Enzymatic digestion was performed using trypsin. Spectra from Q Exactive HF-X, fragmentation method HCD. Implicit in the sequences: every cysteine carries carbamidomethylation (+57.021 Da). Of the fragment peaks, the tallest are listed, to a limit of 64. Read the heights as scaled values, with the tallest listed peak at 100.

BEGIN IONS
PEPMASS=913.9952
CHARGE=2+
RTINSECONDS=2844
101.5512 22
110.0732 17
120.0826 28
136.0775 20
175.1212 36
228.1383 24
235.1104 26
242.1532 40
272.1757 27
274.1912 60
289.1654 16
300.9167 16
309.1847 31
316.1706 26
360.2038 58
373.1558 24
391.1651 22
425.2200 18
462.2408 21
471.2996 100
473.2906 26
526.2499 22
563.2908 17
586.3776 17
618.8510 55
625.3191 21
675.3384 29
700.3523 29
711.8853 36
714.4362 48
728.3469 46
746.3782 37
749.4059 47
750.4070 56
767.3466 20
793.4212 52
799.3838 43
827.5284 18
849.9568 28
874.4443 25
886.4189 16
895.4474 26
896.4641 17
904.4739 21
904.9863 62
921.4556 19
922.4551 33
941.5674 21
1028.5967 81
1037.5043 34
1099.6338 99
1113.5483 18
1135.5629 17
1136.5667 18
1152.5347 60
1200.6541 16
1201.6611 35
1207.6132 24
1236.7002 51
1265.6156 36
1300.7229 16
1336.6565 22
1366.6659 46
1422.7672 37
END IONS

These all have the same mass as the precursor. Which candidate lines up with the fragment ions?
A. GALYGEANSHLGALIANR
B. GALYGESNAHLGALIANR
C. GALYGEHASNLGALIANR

Selected: C, GALYGEHASNLGALIANR.

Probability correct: 0.99
Matched peaks: y1+ (175.1212), y2+ (289.1654), y3+ (360.2038), y4+ (473.2906), y5+ (586.3776), y7+ (714.4362), y8+ (827.5284), y9+ (941.5674), y10+ (1028.5967), y11+ (1099.6338), y12+ (1236.7002), y12++ (618.8510), y14+ (1422.7672), y14++ (711.8853), y15++ (793.4212), y16++ (849.9568), b3+ (242.1532), b5+ (462.2408), b7+ (728.3469), b8+ (799.3838), b9+ (886.4189), b11+ (1113.5483), a7+ (700.3523), p-H2O++ (904.9863), int. NL (228.1383), imm H (110.0732), imm Y (136.0775)
Another precursor seems to contribute: EFNVEANVGDPQVSYR, 2+, precursor 912.45. Ions: b3+ (391.1651), y3+ (425.2200), y6+ (749.4059), y8+ (921.4556)